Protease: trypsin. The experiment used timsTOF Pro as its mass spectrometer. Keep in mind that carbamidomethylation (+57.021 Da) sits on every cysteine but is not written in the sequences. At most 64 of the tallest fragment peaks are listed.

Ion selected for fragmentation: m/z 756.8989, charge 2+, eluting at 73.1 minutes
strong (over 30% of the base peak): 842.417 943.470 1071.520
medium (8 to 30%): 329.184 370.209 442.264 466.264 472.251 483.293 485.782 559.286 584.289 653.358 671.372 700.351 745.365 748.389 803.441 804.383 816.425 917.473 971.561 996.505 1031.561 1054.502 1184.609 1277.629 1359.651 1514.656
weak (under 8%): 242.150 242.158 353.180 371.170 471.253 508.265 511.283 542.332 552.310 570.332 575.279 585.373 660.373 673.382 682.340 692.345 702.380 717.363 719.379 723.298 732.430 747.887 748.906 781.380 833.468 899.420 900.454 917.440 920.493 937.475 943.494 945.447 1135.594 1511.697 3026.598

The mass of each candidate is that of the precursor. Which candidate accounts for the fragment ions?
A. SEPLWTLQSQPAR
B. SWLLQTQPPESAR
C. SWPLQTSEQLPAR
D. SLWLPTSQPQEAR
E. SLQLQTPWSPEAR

Answer E: SLQLQTPWSPEAR. How many b and y ions match? 0 for A, 1 for B, 1 for C, 0 for D and 11 for E.

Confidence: very high, 99%
Peak identities: [(242.150, "int LQ"), (329.184, "b3+"), (370.209, "int QLQ"), (371.170, "int PWS"), (442.264, "b4+"), (472.251, "y4+"), (483.293, "int LQLQ"), (542.332, "a5+"), (552.310, "b5-H2O+"), (559.286, "y5+"), (570.332, "b5+"), (584.289, "y10-NH3++"), (653.358, "b6-H2O+"), (671.372, "b6+"), (745.365, "y6+"), (747.887, "p-H2O++"), (748.389, "p-NH3++"), (842.417, "y7+"), (937.475, "b8-NH3+"), (943.470, "y8+"), (1054.502, "y9-NH3+"), (1071.520, "y9+"), (1184.609, "y10+")]